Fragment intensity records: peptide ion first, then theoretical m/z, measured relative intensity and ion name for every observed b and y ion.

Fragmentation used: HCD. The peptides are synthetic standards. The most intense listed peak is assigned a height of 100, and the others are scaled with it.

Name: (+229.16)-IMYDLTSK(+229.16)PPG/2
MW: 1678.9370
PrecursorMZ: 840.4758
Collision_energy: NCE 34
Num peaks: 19
173.092 17 y2
270.145 66 y3
343.254 49 b1
474.295 27 b2
627.403 9 y4
637.358 7 b3
705.907 100 b8++
714.435 6 y5
752.385 48 b4
754.433 10 b9++
815.482 11 y6
865.469 13 b5
928.567 20 y7
966.517 11 b6
1043.593 7 y8
1053.549 7 b7
1206.657 8 y9
1337.697 6 y10
1410.807 12 b8

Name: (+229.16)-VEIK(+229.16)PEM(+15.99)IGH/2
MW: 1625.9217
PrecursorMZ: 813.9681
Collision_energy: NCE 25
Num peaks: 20
156.077 40 y1
213.098 21 y2
326.182 9 y3
329.239 24 b1
458.281 24 b2
473.218 12 y4
571.365 16 b3
577.863 13 b6++
649.852 6 y9++
651.381 22 b7++
699.313 36 y6
707.923 53 b8++
736.433 100 b9++
928.623 40 b4
1056.571 8 y7
1154.719 6 b6
1169.655 6 y8
1298.698 11 y9
1301.754 4 b7
1414.838 4 b8

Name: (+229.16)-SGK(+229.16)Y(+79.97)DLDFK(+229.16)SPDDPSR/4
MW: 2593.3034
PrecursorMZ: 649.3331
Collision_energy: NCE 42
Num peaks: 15
175.119 23 y1
262.151 2 y2
317.202 4 b1
359.204 100 y3
366.244 1 b3++
374.224 1 b2
474.231 7 y4
545.273 11 b5++
639.338 5 y9++
659.328 7 b7++
686.310 2 y6
707.701 2 b12+++
746.043 5 b13+++
753.393 2 y11++
773.342 2 y7

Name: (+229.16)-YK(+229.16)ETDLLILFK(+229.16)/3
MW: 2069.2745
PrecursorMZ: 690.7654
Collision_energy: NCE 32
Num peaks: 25
375.749 1 b2++
376.276 18 y1
393.234 1 b1
440.271 8 b3++
490.794 3 b4++
523.344 47 y2
548.308 85 b5++
604.850 46 b6++
636.428 50 y3
660.902 9 y9++
661.392 100 b7++
717.934 69 b8++
749.512 32 y4
774.476 29 b9++
839.531 2 y10++
848.010 4 b10++
862.596 10 y5
975.680 20 y6
1090.707 2 y7
1095.609 3 b5
1191.755 2 y8
1208.693 3 b6
1320.798 2 y9
1321.777 6 b7
1434.861 2 b8